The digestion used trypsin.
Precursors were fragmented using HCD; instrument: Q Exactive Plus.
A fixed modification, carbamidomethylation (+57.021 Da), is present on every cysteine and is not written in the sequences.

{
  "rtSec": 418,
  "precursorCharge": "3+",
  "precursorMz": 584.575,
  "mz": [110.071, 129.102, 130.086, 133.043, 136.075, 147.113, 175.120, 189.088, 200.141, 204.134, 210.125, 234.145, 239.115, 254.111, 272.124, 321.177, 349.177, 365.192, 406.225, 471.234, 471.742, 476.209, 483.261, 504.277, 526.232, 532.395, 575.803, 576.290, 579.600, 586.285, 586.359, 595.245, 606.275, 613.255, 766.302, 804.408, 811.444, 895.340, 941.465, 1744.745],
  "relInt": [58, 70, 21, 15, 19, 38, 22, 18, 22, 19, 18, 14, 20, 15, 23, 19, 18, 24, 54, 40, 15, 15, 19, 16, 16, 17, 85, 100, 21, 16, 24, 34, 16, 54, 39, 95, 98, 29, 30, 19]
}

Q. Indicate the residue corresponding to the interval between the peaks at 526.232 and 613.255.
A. Measured gap 87.023 versus residue mass 87.032: a match to serine (S).

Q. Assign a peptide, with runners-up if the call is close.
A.
1) THTGESPFECNQCGK	very strong

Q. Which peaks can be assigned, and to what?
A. 110.071 imm H, 129.102 y1-H2O, 130.086 y1-NH3, 133.043 imm C(cam), 147.113 y1, 204.134 y2, 239.115 b2, 526.232 b5, 595.245 b6-H2O, 606.275 y5, 613.255 b6, 766.302 y6, 895.340 y7

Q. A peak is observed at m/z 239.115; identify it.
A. That's b2 at m/z 239.115, in other words the first 2 residues (TH), charge 1+.

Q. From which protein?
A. Zinc finger protein 37 homolog (ZFP37, Q9Y6Q3), residues 510 to 524.

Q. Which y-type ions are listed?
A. y1, y2, y5, y6 and y7.

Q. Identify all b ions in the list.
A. b2, b5 and b6.